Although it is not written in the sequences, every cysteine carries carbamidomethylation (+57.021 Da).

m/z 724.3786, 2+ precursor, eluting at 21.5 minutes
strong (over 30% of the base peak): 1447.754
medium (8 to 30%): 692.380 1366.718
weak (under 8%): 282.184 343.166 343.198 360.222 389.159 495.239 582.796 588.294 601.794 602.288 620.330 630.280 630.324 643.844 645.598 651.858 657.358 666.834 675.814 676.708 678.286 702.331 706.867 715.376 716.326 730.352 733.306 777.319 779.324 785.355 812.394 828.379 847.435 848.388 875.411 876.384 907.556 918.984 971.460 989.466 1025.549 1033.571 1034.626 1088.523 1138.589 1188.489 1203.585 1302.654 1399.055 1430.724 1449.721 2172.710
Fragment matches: {"360.222": "y3 +NVK", "1033.571": "y9", "630.280": "b5", "777.319": "b6 +M[Oxidation]", "389.159": "b6(2+)", "876.384": "b7 +V", "989.466": "b8 +I", "495.239": "b8(2+)", "1088.523": "b9 +V", "601.794": "b10(2+) +N", "343.198": "y3-17", "971.460": "b8-18", "602.288": "a5", "848.388": "a7", "692.380": "parent-64(2+)", "715.376": "parent-18(2+)", "1447.754": "parent"}
Suggested sequence: REETNM[Oxidation]VIVNVK
Confidence: 90%
Alternatives: n/a
Precursor error: -5.1 ppm
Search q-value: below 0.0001
Source protein: Alpha-2-macroglobulin (LOC106580937, A0ABM3DLD8)

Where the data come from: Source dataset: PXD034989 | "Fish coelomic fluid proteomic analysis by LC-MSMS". Enzyme used for proteolysis: trypsin. Acquired on timsTOF Pro.